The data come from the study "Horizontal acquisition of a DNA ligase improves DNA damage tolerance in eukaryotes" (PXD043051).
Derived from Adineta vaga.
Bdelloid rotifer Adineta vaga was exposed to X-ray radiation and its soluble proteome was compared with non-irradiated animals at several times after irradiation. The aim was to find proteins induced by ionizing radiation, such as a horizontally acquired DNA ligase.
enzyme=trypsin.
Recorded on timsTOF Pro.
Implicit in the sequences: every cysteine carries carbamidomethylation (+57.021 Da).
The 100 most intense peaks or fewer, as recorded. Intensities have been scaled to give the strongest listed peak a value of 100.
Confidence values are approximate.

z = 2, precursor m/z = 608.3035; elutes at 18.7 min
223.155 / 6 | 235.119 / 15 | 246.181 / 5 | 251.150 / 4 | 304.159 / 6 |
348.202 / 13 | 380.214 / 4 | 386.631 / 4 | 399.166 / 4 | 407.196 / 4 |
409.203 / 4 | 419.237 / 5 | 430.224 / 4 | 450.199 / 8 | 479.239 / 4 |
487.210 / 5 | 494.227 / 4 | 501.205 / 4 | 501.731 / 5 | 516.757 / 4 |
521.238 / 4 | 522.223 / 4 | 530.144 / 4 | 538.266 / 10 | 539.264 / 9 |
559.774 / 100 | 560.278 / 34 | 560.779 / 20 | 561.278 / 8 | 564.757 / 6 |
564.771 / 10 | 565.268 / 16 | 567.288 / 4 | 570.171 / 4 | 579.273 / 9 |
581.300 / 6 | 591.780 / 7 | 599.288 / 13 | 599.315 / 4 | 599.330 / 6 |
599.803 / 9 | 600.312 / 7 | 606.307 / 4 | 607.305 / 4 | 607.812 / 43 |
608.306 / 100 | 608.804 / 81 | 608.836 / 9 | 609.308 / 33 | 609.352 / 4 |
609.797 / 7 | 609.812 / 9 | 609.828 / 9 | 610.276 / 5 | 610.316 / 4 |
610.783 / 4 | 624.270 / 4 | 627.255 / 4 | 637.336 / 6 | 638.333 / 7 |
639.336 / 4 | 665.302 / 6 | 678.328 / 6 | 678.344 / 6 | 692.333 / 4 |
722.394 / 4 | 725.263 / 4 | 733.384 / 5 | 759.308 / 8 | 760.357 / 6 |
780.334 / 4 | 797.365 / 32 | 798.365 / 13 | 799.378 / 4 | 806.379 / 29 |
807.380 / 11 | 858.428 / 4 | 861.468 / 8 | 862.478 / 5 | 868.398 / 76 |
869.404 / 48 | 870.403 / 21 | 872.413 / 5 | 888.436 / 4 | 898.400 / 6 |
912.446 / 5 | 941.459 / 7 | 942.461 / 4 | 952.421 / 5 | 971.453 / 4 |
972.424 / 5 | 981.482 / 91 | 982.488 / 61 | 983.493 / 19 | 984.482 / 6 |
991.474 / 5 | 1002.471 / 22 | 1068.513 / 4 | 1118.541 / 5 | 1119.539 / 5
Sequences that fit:
  PHLACVAYER - 0.99
Modified residues: only the fixed ones | Molecular formula: C53H82N16O15S | Theoretical neutral mass: 1214.5866 Da | Backbone bonds with an ion: 8 of 9 | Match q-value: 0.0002
Annotated peaks: 304.159 = y(2), 538.266 = y(4), 637.336 = y(5), 797.365 = y(6), 868.398 = y(7), 981.482 = y(8), 1118.541 = y(9), 559.774 = y(9) 2+, 235.119 = b(2), 348.202 = b(3), 419.237 = b(4), 579.273 = b(5), 678.344 = b(6), 912.446 = b(8), 521.238 = b(9) 2+, 450.199 = y(3)-NH3, 780.334 = y(6)-NH3, 599.288 = p-H2O 2+, 223.155 = int HL-CO, 251.150 = int HL, 560.278 = y(9) 2+ isotope, 560.779 = y(9) 2+ 2nd isotope, 561.278 = y(9) 2+ 3rd isotope, 798.365 = y(6) isotope, 869.404 = y(7) isotope, 870.403 = y(7) 2nd isotope, 982.488 = y(8) isotope, 983.493 = y(8) 2nd isotope, 1119.539 = y(9) isotope